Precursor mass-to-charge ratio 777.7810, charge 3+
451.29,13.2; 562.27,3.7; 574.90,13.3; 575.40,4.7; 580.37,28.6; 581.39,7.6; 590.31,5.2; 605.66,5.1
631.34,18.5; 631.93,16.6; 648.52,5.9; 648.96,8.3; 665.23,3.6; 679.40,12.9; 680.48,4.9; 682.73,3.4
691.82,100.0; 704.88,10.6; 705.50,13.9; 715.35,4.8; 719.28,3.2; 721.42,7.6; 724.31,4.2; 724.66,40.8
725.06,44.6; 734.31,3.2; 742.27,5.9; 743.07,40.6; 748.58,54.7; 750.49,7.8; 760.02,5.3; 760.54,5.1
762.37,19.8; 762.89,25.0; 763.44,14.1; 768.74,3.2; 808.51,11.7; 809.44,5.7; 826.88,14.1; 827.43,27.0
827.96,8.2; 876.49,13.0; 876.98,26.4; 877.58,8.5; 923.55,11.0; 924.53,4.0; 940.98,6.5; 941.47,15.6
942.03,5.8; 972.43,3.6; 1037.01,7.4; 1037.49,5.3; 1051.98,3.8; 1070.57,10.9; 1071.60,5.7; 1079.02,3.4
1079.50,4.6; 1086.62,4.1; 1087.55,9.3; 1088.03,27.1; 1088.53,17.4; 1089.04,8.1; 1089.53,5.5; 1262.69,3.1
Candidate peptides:
1. [+304.2071]-RQPYSVLLFDEVEK[+304.2071] - 0.99
Calculated mass: 2330.3131 Da; Precursor mass error: +3.4 ppm; Bonds covered: 8 of 13; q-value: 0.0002; Protein match: ATP-dependent Clp protease ATP-binding subunit ClpA (KY5_7762c, A0A291QLR8); Protein positions: 636-649; Species: Streptomyces formicae
Assignments:
451.29 → y1
562.27 → y2-H2O
574.90 → b7++
580.37 → y2
581.39 → y2 iso1
631.34 → b8++
648.96 → y8++
679.40 → y3
680.48 → y3 iso1
704.88 → b9++
762.89 → b10++
808.51 → y4
809.44 → y4 iso1
827.43 → b11++
876.98 → b12++
923.55 → y5
924.53 → y5 iso1
941.47 → b13++
1070.57 → y6
1071.60 → y6 iso1

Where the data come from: Organism of origin: Streptomyces formicae. Sample details: material: whole-cell biomass; medium: SFM agar; time: 5 days growth. Peptides were produced with trypsin as the protease. Instrument and fragmentation method: Orbitrap Eclipse, CID. Fragment tolerance: 0.5 m/z.